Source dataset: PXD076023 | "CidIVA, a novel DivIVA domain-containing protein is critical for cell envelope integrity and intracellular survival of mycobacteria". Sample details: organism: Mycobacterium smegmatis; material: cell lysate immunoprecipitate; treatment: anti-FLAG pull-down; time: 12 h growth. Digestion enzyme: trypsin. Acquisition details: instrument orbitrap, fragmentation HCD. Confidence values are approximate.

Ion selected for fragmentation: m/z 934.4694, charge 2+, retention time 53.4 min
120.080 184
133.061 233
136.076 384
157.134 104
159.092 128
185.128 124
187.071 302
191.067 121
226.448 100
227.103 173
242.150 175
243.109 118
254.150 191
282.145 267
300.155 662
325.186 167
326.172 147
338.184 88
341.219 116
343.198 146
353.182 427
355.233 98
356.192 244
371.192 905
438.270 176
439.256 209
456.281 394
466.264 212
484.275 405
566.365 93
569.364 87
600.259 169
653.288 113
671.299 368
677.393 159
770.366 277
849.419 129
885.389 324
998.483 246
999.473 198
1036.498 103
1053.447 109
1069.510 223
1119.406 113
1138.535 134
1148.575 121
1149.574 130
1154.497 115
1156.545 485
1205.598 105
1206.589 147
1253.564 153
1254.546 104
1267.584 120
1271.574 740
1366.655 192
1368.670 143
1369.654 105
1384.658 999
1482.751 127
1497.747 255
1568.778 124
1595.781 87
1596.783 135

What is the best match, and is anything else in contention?
EGLAILDSALDVADEHTV
Conf.: 0.99
Not ruled out: -

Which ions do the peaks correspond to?
* 356.192 = y3
* 600.259 = y5
* 671.299 = y6
* 770.366 = y7
* 885.389 = y8
* 998.483 = y9
* 1069.510 = y10
* 1156.545 = y11
* 1271.574 = y12
* 1384.658 = y13
* 1497.747 = y14
* 1568.778 = y15
* 187.071 = b2
* 300.155 = b3
* 371.192 = b4
* 484.275 = b5
* 338.184 = y3-H2O
* 653.288 = y6-H2O
* 1138.535 = y11-H2O
* 1253.564 = y12-H2O
* 1366.655 = y13-H2O
* 282.145 = b3-H2O
* 353.182 = b4-H2O
* 466.264 = b5-H2O
* 343.198 = a4
* 456.281 = a5
* 157.134 = internal LA-CO
* 185.128 = internal LA
* 242.150 = internal GLA
* 355.233 = internal GLAI